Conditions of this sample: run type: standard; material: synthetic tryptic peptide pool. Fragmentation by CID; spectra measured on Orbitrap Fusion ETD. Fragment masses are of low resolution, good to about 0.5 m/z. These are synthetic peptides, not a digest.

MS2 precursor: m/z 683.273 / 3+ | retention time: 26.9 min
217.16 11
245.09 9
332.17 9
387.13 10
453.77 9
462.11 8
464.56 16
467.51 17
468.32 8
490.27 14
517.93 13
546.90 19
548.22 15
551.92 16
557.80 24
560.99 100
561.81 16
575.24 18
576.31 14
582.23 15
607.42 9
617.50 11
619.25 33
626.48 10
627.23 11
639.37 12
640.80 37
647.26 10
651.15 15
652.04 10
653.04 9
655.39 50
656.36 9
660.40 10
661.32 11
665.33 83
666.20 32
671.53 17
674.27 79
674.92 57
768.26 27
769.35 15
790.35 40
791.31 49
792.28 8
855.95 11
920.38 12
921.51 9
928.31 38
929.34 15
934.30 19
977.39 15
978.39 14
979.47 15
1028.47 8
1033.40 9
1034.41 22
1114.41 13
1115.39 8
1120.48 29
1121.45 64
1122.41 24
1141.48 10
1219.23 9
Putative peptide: SC[Carbamidomethyl]REAAC[Carbamidomethyl]VWC[Carbamidomethyl]N[Deamidated]GEEYR - 0.95
Monoisotopic mass: 2046.7982 Da; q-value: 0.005; Precursor neutral mass: 2046.797 Da
Peak assignments: b3-NH3+ at 387.13; b9-H2O++ at 551.92; y8++ at 557.80; b9++ at 560.99; y9++ at 607.42; b10++ at 640.80; a6+ at 647.26; y6+ at 768.26; y6+ isotope at 769.35; b13++ at 791.31; b14++ at 855.95; y7+ at 928.31; y7+ isotope at 929.34; b8+ at 934.30; y8+ at 1114.41; y8+ isotope at 1115.39; b9+ at 1120.48